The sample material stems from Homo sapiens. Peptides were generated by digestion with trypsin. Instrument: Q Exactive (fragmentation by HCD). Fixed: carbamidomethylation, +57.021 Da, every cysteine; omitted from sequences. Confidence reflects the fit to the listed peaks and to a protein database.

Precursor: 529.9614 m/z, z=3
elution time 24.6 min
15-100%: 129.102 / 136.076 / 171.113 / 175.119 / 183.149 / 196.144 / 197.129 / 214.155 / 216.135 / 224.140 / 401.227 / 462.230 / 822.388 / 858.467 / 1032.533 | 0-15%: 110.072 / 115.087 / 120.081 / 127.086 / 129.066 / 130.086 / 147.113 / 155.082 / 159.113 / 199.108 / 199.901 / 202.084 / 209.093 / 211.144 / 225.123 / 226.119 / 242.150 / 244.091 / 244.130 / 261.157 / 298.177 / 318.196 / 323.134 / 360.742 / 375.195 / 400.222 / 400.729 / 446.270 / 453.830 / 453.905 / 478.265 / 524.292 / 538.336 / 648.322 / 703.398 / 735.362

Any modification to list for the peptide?
Negative.

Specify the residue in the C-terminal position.
K = lysine.

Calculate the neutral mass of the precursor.
1586.862 Da, which is the difference m/z − 1.00728 multiplied by 3.

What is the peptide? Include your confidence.
QLVSKPLSSSVSNNK (confidence 0.99)

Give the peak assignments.
  129.102 y1-H2O
  462.230 y4
  1032.533 y10
  822.388 y8
  214.155 a2
  224.140 b2-H2O
  261.157 y2
  538.336 b5-H2O
  648.322 y6
  524.292 parent-NH3+++
  130.086 y1-NH3
  735.362 y7
  298.177 int PLS
  147.113 y1
  225.123 b2-NH3
  318.196 b6-H2O++
  375.195 y3
  242.150 b2
  244.130 y2-NH3

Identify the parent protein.
YTH domain-containing protein 1 (YTHDC1, Q96MU7), residues 68 to 82.

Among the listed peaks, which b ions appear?
b2.

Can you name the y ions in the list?
y1, y2, y3, y4, y6, y7, y8 and y10.